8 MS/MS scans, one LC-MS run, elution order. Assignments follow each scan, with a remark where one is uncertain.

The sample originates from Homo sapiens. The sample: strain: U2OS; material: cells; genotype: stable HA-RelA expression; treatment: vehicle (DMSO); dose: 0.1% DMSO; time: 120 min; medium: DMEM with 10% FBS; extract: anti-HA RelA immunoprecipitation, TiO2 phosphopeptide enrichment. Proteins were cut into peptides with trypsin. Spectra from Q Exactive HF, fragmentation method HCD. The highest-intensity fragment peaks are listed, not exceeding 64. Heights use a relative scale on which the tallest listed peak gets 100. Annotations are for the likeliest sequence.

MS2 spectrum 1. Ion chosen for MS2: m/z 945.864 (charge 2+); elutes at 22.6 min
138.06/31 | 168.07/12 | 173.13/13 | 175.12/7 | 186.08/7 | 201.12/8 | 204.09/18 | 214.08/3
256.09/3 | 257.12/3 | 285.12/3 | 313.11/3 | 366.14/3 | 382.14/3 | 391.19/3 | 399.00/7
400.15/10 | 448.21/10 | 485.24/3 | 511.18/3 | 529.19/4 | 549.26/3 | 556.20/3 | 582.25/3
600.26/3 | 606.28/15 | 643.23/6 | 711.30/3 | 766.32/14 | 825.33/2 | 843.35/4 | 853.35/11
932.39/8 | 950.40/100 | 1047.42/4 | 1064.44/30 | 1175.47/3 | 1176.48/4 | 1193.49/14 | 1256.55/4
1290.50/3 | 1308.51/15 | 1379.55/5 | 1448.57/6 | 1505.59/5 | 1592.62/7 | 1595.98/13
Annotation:
| m/z | ion |
|---|---|
| 175.12 | y1 |
| 391.19 | y3 |
| 448.21 | y4 |
| 549.26 | y5 |
| 606.28 | y6 |
| 766.32 | y7 |
| 853.35 | y8 |
| 950.40 | y9 |
| 1064.44 | y10 |
| 1193.49 | y11 |
| 1308.51 | y12 |
| 1379.55 | y13 |
| 201.12 | b2 |
| 932.39 | y9-H2O |
| 1047.42 | y10-NH3 |
| 1175.47 | y11-H2O |
| 1290.50 | y12-H2O |
| 1448.57 | y14-H3PO4 |
| 1505.59 | y15-H3PO4 |
| 1592.62 | y16-H3PO4 |
| 485.24 | b6-H3PO4 |
| 600.26 | b7-H3PO4 |
| 843.35 | b9-H3PO4 |
| 173.13 | a2 |
| 1176.48 | y11-H2O 13C |
Top hit: SLSGS[+79.9663]ADENPSC[+57.0215]GTGSER - 90% / SLS[+79.9663]GSADENPSC[+57.0215]GTGSER - 5%
The peaks do not settle the modification site.

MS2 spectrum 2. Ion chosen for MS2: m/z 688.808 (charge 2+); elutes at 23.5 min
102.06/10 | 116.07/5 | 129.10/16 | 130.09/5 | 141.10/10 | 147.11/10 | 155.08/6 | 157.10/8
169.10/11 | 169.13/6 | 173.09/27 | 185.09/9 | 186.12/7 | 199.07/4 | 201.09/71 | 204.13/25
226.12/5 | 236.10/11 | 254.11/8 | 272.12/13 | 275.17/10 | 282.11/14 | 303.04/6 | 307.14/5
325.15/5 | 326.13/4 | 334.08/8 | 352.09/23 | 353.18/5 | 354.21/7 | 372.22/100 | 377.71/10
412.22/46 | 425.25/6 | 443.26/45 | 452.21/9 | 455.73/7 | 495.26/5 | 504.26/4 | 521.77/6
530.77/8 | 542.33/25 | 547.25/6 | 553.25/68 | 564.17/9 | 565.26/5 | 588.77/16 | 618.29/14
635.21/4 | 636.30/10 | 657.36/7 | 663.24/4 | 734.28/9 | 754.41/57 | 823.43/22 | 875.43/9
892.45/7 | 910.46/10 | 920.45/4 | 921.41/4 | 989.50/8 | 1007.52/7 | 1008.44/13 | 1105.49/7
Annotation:
| m/z | ion |
|---|---|
| 147.11 | y1 |
| 204.13 | y2 |
| 275.17 | y3 |
| 372.22 | y4 |
| 443.26 | y5 |
| 542.33 | y6 |
| 657.36 | y7 |
| 754.41 | y8 |
| 377.71 | y8 2+ |
| 921.41 | y9 |
| 1008.44 | y10 |
| 1105.49 | y11 |
| 553.25 | y11 2+ |
| 588.77 | y12 2+ |
| 201.09 | b2 |
| 272.12 | b3 |
| 129.10 | y1-H2O |
| 130.09 | y1-NH3 |
| 186.12 | y2-H2O |
| 354.21 | y4-H2O |
| 823.43 | y9-H3PO4 |
| 412.22 | y9-H3PO4 2+ |
| 910.46 | y10-H3PO4 |
| 455.73 | y10-H3PO4 2+ |
| 1007.52 | y11-H3PO4 |
| 504.26 | y11-H3PO4 2+ |
| 254.11 | b3-H2O |
| 173.09 | a2 |
| 141.10 | int(AP-CO) |
| 157.10 | int(PS-CO) |
| 169.10 | int(AP) |
| 185.09 | int(PS) |
| 226.12 | int(PAG) |
| 334.08 | int(PSS[+79.9663]-H2O) |
| 352.09 | int(PSS[+79.9663]) |
| 564.17 | int(PSS[+79.9663]PD) |
| 663.24 | int(PSS[+79.9663]PDV) |
| 102.06 | E immonium |
Top hit: AEAPSS[+79.9663]PDVAPAGK - 99%

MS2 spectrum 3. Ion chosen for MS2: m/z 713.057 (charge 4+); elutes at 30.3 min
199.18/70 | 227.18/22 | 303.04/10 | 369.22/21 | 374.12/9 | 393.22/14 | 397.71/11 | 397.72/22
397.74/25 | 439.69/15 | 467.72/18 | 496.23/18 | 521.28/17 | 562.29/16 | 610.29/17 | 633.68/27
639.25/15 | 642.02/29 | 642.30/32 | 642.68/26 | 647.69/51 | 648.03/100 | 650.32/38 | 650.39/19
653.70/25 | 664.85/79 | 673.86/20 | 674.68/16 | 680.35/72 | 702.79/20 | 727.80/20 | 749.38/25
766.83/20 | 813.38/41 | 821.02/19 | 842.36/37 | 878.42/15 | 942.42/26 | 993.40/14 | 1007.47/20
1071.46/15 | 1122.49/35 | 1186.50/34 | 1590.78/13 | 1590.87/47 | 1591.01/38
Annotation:
| m/z | ion |
|---|---|
| 393.22 | y3 |
| 521.28 | y4 |
| 650.32 | y5 |
| 813.38 | y6 |
| 942.42 | y7 |
| 1071.46 | y8 |
| 1186.50 | y9 |
| 766.83 | y12 2+ |
| 227.18 | b2 |
| 702.79 | b12 2+ |
| 749.38 | y6-CH4SO |
| 878.42 | y7-CH4SO |
| 1007.47 | y8-CH4SO |
| 1122.49 | y9-CH4SO |
| 467.72 | b8-H3PO4 2+ |
| 496.23 | b9-H3PO4 2+ |
| 610.29 | b11-H3PO4 2+ |
| 199.18 | a2 |
| 374.12 | int(DEE) |
Top hit: LLDDRHDS[+79.9663]GLDSMKDEEYEQM[+15.9949]VK - 99%

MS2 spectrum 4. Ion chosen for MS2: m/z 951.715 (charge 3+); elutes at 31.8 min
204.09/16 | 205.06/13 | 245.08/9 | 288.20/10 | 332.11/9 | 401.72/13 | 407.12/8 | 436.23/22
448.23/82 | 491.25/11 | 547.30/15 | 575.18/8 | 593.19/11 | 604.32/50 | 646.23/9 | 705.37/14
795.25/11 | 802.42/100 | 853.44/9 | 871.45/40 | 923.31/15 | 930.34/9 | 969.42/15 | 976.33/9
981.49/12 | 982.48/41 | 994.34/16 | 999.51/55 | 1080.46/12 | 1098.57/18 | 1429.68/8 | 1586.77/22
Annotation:
| m/z | ion |
|---|---|
| 288.20 | y2 |
| 448.23 | y3 |
| 547.30 | y4 |
| 604.32 | y5 |
| 705.37 | y6 |
| 802.42 | y7 |
| 401.72 | y7 2+ |
| 969.42 | y8 |
| 205.06 | b2 |
| 407.12 | b4 |
| 593.19 | b6 |
| 795.25 | b8 |
| 923.31 | b9 |
| 994.34 | b10 |
| 871.45 | y8-H3PO4 |
| 436.23 | y8-H3PO4 2+ |
| 999.51 | y9-H3PO4 |
| 1080.46 | y9-NH3 |
| 1098.57 | y10-H3PO4 |
| 1429.68 | y13-H3PO4 |
| 575.18 | b6-H2O |
| 930.34 | b10-CH4SO |
| 976.33 | b10-H2O |
| 245.08 | int(DE) |
| 332.11 | int(ESD) |
Top hit: M[+15.9949]GSDGESDQASGTSSDEVQS[+79.9663]PTGVC[+57.0215]LR - 99%

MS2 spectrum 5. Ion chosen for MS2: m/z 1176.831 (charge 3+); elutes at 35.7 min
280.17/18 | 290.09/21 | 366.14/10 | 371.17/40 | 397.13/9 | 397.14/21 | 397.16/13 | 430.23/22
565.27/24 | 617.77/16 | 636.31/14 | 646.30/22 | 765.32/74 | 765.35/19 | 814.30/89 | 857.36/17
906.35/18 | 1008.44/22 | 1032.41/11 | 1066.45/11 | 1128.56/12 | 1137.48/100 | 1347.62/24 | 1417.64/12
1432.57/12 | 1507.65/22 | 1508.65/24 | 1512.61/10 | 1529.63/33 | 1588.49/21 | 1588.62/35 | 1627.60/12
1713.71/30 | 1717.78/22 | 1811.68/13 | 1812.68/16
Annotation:
| m/z | ion |
|---|---|
| 430.23 | y4 |
| 646.30 | y6 |
| 1627.60 | y15 |
| 814.30 | y15 2+ |
| 1811.68 | y17 |
| 906.35 | y17 2+ |
| 565.27 | b6 |
| 636.31 | b7 |
| 765.35 | b8 |
| 1008.44 | b10 |
| 1137.48 | b11 |
| 617.77 | b12 2+ |
| 1347.62 | b13 |
| 1507.65 | b14 |
| 1717.78 | b16 |
| 1032.41 | y10-H3PO4 |
| 1432.57 | y14-H3PO4 |
| 1529.63 | y15-H3PO4 |
| 765.32 | y15-H3PO4 2+ |
| 1713.71 | y17-H3PO4 |
| 857.36 | y17-H3PO4 2+ |
| 371.17 | int(PLC[+57.0215]) |
| 1508.65 | b14 13C |
| 1812.68 | y17 13C |
Top hit: AGADIHAENEEPLC[+57.0215]PLPSPPTSDS[+79.9663]DSDSEGPEK - 45% / AGADIHAENEEPLC[+57.0215]PLPSPPTSDSDS[+79.9663]DSEGPEK - 35% / AGADIHAENEEPLC[+57.0215]PLPSPPTS[+79.9663]DSDSDSEGPEK - 5%
The peaks do not settle the modification site.

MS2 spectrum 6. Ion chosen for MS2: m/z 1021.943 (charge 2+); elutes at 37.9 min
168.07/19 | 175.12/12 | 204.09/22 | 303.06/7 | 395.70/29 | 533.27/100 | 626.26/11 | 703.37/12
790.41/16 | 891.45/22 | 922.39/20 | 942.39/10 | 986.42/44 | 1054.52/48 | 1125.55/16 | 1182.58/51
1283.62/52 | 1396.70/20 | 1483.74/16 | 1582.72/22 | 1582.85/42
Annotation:
| m/z | ion |
|---|---|
| 175.12 | y1 |
| 533.27 | y5 |
| 703.37 | y7 |
| 790.41 | y8 |
| 891.45 | y9 |
| 1054.52 | y10 |
| 1125.55 | y11 |
| 1182.58 | y12 |
| 1283.62 | y13 |
| 1396.70 | y14 |
| 1483.74 | y15 |
Top hit: SSS[+79.9663]MSSLTGAYTSGIPSSSR - 35% / SS[+79.9663]SMSSLTGAYTSGIPSSSR - 30% / S[+79.9663]SSMSSLTGAYTSGIPSSSR - 20% / SSSMS[+79.9663]SLTGAYTSGIPSSSR - 10%
The peaks do not settle the modification site.

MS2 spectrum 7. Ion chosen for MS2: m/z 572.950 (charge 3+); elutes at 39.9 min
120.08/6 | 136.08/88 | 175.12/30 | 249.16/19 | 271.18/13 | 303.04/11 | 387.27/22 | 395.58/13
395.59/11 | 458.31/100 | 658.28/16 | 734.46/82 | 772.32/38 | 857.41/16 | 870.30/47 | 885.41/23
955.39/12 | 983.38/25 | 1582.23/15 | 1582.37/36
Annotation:
| m/z | ion |
|---|---|
| 175.12 | y1 |
| 387.27 | y3 |
| 458.31 | y4 |
| 734.46 | y6 |
| 870.30 | b7 |
| 983.38 | b8 |
| 271.18 | y2-NH3 |
| 658.28 | b6-H3PO4 |
| 772.32 | b7-H3PO4 |
| 885.41 | b8-H3PO4 |
| 955.39 | a8 |
| 136.08 | Y immonium |
Top hit: RTSS[+79.9663]EDNLYLAVLR - 35% / RTS[+79.9663]SEDNLYLAVLR - 35% / RT[+79.9663]SSEDNLYLAVLR - 15%
The peaks do not settle the modification site.

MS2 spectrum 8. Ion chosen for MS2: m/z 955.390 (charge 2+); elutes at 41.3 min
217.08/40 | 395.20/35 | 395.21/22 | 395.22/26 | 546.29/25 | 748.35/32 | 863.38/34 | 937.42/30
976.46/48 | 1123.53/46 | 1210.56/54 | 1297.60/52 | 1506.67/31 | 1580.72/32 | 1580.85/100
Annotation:
| m/z | ion |
|---|---|
| 546.29 | y4 |
| 748.35 | y6 |
| 863.38 | y7 |
| 976.46 | y8 |
| 1123.53 | y9 |
| 1210.56 | y10 |
| 1297.60 | y11 |
| 217.08 | b2 |
Top hit: TDAS[+79.9663]SASSFLDSDELER - 65% / TDASS[+79.9663]ASSFLDSDELER - 35%
The peaks do not settle the modification site.